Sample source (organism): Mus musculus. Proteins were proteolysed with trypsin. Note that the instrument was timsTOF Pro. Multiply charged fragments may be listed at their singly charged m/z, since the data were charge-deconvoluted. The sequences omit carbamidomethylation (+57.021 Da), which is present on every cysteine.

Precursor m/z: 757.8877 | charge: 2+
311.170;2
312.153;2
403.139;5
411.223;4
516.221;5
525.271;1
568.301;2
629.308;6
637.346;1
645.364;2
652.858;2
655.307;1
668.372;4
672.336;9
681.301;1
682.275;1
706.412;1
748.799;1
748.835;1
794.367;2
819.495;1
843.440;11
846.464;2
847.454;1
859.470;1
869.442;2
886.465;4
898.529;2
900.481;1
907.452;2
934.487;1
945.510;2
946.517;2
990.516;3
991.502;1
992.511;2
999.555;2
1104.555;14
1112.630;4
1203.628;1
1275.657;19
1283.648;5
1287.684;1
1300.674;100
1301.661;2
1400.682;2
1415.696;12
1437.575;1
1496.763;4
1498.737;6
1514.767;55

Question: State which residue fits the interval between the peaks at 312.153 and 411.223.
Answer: A residue mass of 99.068, that of valine (V), matches the observed gap of 99.070.

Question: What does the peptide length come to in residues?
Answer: The peptide has 12 residues.

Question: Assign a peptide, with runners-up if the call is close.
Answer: VDPVNFK(+86.04)LLSHC (confidence 90%)

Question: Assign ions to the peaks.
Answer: int PVN at 311.17 | b3 at 312.15 | y3 at 403.14 | b4 at 411.22 | y4 at 516.22 | b5 at 525.27 | y5 at 629.31 | b6-NH3 at 655.31 | b6 at 672.34 | y6 at 843.44 | b7-NH3 at 869.44 | b7 at 886.47 | y7 at 990.52 | b8 at 999.56 | y8 at 1104.56 | b9 at 1112.63 | y9 at 1203.63 | y10-NH3 at 1283.65 | y10 at 1300.67 | y11 at 1415.70 | precursor at 1514.77

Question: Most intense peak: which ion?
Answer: The ion y10 gives the peak at m/z 1300.674; it corresponds to the last 10 residues (PVNFKLLSHC), charge 1+.